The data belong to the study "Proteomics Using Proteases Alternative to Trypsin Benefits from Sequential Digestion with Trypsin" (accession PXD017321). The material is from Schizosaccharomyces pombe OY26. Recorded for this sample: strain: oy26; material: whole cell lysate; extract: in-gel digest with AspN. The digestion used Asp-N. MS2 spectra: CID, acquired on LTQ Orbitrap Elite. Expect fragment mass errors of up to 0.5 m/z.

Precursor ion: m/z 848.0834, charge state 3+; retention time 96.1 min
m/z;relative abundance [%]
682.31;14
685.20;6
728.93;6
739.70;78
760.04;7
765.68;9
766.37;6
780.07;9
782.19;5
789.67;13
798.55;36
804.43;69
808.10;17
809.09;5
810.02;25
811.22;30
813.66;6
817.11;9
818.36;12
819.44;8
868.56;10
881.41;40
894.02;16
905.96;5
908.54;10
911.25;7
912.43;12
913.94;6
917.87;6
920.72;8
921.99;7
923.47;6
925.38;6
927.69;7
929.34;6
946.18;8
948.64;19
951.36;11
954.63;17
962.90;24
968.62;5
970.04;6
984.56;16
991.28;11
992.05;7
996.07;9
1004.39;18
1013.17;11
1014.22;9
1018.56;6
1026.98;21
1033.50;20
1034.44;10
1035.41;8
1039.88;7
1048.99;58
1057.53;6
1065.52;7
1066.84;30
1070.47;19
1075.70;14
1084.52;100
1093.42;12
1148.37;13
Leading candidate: DNEWGYSRRVVDLVAYTAAKDN
Confidence: good, 90%
Other contenders: -
PTMs: none | Molecular formula: C111H168N32O37 | Monoisotopic mass: 2541.2248 Da | Bond coverage: 6 of 21 | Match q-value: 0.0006 | Organism: Schizosaccharomyces pombe | Precursor neutral mass: 2541.228 Da | Order not fixed by the main ion series: D1-D12, L13-A15, Y16-T17, K20-D21
Peak assignments: 739.70 b12++, 804.43 b21+++, 881.41 b15++, 1013.17 b17++, 1048.99 b18++, 1065.52 y10, 1084.52 b19++, 1148.37 b20++ or y20-H2O++